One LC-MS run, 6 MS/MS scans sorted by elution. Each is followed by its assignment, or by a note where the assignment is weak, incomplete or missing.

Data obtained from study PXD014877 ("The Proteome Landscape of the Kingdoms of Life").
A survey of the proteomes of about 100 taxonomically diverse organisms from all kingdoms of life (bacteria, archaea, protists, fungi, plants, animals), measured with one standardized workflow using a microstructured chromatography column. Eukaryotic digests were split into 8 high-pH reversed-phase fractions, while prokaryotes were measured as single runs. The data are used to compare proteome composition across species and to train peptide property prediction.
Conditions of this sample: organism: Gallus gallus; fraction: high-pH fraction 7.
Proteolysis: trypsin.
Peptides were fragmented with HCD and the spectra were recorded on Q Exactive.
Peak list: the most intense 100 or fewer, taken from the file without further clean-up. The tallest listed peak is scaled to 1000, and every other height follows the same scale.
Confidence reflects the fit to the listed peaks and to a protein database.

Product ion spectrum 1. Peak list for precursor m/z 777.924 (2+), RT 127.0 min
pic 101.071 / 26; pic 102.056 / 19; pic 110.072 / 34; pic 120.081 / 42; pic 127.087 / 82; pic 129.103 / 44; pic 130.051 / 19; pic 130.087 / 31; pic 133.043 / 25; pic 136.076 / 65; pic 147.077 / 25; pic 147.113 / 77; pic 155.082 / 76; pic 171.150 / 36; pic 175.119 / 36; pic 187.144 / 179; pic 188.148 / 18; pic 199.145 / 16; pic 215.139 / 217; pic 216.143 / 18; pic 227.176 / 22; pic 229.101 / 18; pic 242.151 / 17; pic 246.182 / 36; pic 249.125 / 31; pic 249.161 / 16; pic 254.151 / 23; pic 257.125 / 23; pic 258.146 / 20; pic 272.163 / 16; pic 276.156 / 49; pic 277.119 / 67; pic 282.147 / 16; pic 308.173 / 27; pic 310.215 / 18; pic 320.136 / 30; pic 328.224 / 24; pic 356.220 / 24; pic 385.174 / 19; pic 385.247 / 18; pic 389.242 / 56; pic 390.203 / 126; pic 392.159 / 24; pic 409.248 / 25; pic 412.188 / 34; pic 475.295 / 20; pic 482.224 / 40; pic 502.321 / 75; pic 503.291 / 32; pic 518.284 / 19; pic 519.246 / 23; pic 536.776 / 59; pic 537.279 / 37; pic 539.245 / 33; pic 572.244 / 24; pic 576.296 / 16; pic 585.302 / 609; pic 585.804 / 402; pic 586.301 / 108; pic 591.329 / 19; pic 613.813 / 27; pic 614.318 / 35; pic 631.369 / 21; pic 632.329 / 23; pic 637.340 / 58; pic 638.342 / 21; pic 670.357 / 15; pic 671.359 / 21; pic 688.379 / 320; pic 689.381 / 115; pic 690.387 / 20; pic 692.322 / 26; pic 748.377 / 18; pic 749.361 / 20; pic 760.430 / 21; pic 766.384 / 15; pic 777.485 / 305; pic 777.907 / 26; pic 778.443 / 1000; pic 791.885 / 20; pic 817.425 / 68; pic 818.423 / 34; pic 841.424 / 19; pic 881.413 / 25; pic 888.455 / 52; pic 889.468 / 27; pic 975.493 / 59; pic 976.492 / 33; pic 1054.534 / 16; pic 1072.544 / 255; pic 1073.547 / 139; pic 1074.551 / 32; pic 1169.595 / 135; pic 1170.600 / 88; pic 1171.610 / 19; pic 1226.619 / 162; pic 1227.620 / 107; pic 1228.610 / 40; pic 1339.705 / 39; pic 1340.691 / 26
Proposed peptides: {"TLLGPPSAEPPTFAR with an M+1 precursor": 0.99}
Residues the ladder does not order: T1-L2, P11-A14
Matched peaks: 175.119 = y1, 591.329 = y5, 688.379 = y6, 817.425 = y7, 888.455 = y8, 975.493 = y9, 1072.544 = y10, 536.776 = y10(2+), 1169.595 = y11, 585.302 = y11(2+), 1226.619 = y12, 613.813 = y12(2+), 1339.705 = y13, 670.357 = y13(2+), 215.139 = b2, 328.224 = b3, 385.247 = b4, 671.359 = y6-NH3, 1054.534 = y10-H2O, 576.296 = y11-H2O(2+), 310.215 = b3-H2O, 187.144 = a2, 127.087 = GP-CO internal, 155.082 = GP internal, 227.176 = LL internal, 249.125 = TF internal, 282.147 = PPS internal, 385.174 = PSAE internal, 482.224 = PPSAE internal, 102.056 = immonium E, 120.081 = immonium F, 188.148 = a2+i, 216.143 = b2+i, 537.279 = y10(2+)+i, 585.804 = y11(2+)+i, 586.301 = y11(2+)+2i, 614.318 = y12(2+)+i, 689.381 = y6+i, 690.387 = y6+2i, 818.423 = y7+i, 976.492 = y9+i, 1073.547 = y10+i, 1074.551 = y10+2i, 1170.600 = y11+i, 1171.610 = y11+2i, 1227.620 = y12+i

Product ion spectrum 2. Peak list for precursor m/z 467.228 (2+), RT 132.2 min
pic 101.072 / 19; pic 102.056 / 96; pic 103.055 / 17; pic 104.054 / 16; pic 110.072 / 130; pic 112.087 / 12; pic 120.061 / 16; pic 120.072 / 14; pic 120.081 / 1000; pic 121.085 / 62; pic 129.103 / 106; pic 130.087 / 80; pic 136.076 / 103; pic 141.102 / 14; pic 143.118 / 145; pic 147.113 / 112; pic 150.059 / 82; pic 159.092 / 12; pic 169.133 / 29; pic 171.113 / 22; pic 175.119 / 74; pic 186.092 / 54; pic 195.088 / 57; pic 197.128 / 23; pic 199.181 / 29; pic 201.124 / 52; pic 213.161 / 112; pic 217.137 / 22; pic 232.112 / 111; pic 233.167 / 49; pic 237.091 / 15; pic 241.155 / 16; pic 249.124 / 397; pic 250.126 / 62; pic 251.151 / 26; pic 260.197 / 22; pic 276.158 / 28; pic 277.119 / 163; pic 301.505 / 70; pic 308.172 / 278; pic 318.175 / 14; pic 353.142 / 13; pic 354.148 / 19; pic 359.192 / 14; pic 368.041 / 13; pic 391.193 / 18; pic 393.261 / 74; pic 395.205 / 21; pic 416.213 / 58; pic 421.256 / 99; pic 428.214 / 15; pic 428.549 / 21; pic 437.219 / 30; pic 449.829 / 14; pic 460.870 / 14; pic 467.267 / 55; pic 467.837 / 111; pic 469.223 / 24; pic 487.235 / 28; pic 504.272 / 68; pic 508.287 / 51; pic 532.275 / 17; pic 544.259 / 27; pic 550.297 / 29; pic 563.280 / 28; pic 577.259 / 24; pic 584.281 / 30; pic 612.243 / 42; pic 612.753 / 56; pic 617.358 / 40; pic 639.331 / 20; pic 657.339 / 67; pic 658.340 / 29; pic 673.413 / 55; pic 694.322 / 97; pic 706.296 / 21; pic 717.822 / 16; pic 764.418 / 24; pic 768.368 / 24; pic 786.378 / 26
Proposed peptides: {"FELGHLSM": 0.95}
Cleavage: one end was not made by the enzyme; Residues the ladder does not order: none
Matched peaks: 150.059 = y1, 237.091 = y2, 487.235 = y4, 544.259 = y5, 657.339 = y6, 786.378 = y7, 277.119 = b2, 584.281 = b5, 469.223 = y4-H2O, 639.331 = y6-H2O, 768.368 = y7-H2O, 249.124 = a2, 143.118 = LG-CO internal, 171.113 = LG internal, 195.088 = GH internal, 201.124 = LS internal, 251.151 = HL internal, 308.172 = LGH internal, 395.205 = GHLS internal, 421.256 = LGHL internal, 437.219 = ELGH internal, 102.056 = immonium E, 104.054 = immonium M, 110.072 = immonium H, 120.081 = immonium F, 121.085 = immonium F+i, 250.126 = a2+i, 658.340 = y6+i

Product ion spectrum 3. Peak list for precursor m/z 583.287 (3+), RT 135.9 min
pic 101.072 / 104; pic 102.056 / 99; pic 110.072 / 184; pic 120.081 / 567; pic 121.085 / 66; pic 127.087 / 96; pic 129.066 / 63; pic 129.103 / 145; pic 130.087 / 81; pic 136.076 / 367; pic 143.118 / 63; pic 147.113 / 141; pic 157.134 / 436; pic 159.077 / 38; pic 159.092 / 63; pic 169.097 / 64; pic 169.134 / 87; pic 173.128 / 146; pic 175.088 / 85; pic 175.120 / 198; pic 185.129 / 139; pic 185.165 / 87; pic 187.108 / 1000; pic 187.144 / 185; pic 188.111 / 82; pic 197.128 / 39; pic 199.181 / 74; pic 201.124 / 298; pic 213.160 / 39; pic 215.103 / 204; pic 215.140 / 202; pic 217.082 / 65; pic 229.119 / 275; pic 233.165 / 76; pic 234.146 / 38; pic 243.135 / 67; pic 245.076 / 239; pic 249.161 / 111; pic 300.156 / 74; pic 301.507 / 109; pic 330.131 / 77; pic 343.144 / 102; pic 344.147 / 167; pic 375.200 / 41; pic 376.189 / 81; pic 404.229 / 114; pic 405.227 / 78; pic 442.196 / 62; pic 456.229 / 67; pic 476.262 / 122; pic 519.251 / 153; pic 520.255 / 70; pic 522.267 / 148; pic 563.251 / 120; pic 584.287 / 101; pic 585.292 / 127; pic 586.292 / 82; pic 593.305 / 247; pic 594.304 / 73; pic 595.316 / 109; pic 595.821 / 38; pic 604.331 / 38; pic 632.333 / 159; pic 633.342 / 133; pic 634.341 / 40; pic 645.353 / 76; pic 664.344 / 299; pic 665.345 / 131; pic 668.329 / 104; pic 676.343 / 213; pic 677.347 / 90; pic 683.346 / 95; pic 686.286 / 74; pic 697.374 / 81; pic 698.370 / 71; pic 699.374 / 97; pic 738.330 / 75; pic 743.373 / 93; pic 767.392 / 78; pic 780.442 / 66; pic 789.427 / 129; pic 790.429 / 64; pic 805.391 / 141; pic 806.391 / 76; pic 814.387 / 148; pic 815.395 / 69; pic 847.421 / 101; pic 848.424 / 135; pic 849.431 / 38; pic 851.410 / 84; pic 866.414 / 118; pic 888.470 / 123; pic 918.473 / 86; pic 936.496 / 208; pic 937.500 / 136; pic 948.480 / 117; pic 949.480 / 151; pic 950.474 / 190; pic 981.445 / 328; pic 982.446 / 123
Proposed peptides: {"DVDEVASLLHTSVM(ox)SK with an M+1 precursor": 0.90}
Residues the ladder does not order: D1-V2, E4-V5, A6-L8, T11-M14
Matched peaks: 147.113 = y1, 234.146 = y2, 668.329 = y6, 805.391 = y7, 918.473 = y8, 595.316 = y11(2+), 215.103 = b2, 330.131 = b3, 129.103 = y1-H2O, 130.087 = y1-NH3, 604.331 = y6-CH4SO, 187.108 = a2, 102.056 = immonium E, 110.072 = immonium H, 188.111 = a2+i, 595.821 = y11(2+)+i, 806.391 = y7+i

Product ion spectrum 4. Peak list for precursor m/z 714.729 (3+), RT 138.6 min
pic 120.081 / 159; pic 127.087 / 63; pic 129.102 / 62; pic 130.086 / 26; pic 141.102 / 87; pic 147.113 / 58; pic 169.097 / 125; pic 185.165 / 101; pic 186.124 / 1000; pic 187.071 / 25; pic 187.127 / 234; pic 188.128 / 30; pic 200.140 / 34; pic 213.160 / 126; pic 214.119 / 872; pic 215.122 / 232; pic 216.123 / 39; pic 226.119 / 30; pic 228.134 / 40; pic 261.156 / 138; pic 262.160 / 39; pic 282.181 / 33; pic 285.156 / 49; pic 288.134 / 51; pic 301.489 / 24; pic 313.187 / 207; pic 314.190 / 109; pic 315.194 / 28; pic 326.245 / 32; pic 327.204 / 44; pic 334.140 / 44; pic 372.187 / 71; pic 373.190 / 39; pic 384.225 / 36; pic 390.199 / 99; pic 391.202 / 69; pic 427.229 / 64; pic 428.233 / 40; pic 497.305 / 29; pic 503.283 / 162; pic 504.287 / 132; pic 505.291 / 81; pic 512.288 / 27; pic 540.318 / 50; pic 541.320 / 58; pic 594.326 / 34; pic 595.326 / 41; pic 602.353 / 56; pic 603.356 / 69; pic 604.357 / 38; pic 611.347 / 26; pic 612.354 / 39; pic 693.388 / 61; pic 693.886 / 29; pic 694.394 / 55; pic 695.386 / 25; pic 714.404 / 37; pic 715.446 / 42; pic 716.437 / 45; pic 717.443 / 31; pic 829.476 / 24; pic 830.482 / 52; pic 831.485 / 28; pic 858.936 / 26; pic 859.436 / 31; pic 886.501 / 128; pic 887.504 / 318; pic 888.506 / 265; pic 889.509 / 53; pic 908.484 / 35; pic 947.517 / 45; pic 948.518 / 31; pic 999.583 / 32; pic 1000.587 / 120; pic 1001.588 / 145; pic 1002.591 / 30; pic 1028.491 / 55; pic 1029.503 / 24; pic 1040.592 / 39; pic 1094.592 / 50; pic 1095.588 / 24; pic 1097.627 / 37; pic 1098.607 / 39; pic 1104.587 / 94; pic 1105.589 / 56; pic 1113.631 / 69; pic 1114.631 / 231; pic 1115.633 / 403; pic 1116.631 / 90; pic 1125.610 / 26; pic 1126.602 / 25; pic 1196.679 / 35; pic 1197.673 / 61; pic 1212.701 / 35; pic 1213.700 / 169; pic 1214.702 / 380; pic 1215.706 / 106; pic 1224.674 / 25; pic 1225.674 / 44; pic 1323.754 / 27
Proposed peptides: {"VLIVSEDPALPYM(ox)RPPLSK with an M+1 precursor": 0.60}
Matched peaks: 147.113 = y1, 1104.587 = y9, 693.388 = y12(2+), 858.936 = y15(2+), 908.484 = y16(2+), 213.160 = b2, 326.245 = b3, 129.102 = y1-H2O, 130.086 = y1-NH3, 1040.592 = y9-CH4SO, 185.165 = a2, 693.886 = y12(2+)+i, 859.436 = y15(2+)+i, 1105.589 = y9+i

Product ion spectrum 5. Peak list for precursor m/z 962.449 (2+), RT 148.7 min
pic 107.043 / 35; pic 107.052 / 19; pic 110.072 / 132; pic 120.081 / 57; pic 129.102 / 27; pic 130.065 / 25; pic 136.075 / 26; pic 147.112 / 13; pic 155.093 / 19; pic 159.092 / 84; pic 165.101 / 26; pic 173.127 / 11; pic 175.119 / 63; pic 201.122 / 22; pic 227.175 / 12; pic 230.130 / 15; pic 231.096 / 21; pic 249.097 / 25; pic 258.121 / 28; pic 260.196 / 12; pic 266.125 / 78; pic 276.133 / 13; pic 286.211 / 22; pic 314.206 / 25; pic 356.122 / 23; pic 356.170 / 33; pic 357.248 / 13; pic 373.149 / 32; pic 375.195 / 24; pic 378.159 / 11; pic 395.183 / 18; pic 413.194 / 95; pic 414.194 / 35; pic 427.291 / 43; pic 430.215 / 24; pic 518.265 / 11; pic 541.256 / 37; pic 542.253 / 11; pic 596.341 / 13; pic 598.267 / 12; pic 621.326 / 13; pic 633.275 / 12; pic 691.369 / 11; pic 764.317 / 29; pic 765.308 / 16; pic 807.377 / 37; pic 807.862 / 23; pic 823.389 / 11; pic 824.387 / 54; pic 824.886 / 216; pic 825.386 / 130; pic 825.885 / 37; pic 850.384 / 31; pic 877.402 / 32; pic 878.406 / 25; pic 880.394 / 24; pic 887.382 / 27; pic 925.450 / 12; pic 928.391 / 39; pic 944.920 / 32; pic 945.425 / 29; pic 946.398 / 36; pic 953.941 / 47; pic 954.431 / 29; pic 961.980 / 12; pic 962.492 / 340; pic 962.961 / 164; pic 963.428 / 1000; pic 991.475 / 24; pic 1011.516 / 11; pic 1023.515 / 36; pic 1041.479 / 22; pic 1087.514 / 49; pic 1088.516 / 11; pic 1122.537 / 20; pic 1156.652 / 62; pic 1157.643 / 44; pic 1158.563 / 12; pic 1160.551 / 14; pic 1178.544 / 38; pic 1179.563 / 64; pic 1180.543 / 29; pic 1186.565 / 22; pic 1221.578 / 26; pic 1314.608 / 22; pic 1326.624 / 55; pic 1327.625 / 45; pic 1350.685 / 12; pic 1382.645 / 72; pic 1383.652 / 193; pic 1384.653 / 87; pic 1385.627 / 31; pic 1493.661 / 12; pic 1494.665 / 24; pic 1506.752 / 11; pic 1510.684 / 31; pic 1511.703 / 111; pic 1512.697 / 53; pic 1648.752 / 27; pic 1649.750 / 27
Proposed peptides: {"FQHQGFGMLLMEEAER with an M+1 precursor": 0.99}
Residues the ladder does not order: F1-Q2, G7-L9, A14-E15
Matched peaks: 175.119 = y1, 375.195 = y3, 633.275 = y5, 764.317 = y6, 877.402 = y7, 1178.544 = y10, 1382.645 = y12, 1510.684 = y13, 824.387 = y14(2+), 276.133 = b2, 413.194 = b3, 541.256 = b4, 598.267 = b5, 1160.551 = y10-H2O, 1493.661 = y13-NH3, 258.121 = b2-H2O, 395.183 = b3-H2O, 110.072 = immonium H, 120.081 = immonium F, 414.194 = b3+i, 824.886 = y14(2+)+i, 825.386 = y14(2+)+2i, 825.885 = y14(2+)+3i, 878.406 = y7+i, 1383.652 = y12+i, 1384.653 = y12+2i, 1494.665 = y13-NH3+i

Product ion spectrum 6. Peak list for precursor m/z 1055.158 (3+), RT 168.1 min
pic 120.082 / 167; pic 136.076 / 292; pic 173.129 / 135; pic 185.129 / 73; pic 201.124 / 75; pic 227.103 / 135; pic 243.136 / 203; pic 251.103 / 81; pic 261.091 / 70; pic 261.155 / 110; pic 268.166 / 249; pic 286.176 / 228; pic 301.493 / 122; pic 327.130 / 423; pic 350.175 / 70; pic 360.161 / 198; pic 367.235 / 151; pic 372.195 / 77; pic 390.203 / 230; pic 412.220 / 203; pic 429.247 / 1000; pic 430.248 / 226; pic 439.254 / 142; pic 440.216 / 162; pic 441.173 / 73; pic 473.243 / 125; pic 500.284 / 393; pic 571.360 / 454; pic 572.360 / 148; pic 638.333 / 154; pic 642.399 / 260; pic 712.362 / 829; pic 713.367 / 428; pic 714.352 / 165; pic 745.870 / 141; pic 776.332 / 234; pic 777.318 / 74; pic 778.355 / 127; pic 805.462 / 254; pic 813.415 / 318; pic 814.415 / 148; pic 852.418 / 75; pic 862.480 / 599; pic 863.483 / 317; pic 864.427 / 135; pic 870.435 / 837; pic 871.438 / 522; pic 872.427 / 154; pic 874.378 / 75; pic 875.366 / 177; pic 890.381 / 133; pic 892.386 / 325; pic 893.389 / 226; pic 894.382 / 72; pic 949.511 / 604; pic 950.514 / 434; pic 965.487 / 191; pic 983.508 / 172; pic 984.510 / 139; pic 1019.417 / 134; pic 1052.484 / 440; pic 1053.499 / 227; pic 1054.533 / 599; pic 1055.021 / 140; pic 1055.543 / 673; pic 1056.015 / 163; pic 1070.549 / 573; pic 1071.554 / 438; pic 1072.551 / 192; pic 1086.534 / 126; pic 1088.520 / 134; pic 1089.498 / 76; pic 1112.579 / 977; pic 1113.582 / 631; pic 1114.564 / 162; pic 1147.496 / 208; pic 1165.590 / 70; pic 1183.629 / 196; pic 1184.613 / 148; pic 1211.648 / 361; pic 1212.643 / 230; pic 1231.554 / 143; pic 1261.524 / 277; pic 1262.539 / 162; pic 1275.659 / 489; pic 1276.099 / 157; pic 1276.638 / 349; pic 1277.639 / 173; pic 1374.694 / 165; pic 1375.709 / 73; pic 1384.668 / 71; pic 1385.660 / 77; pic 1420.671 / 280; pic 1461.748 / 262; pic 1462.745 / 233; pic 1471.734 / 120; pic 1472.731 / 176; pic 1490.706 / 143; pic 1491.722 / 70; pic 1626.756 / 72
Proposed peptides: {"LWM(ox)DDVNEQNPNDISYVYSGYAPLSVR with an M+2 precursor": 0.90, "LWM(ox)DDVNEQNPN(deam)DISYVYSGYAPLSVR with an M+1 precursor": 0.05}
The extra dalton could be deamidation or an isotope peak.
Residues the ladder does not order: L1-V6, Q9-N10, P11-I14, P23-R27
Matched peaks (best match): 571.360 = y5, 642.399 = y6, 805.462 = y7, 862.480 = y8, 949.511 = y9, 1112.579 = y10, 1211.648 = y11, 1374.694 = y12, 1461.748 = y13, 776.332 = b6, 890.381 = b7, 1019.417 = b8, 1261.524 = b10, 327.130 = PND internal, 350.175 = SYV internal, 440.216 = PNDI internal, 441.173 = NPND internal, 136.076 = immonium Y, 572.360 = y5+i, 863.483 = y8+i, 950.514 = y9+i, 1113.582 = y10+i, 1212.643 = y11+i, 1375.709 = y12+i, 1462.745 = y13+i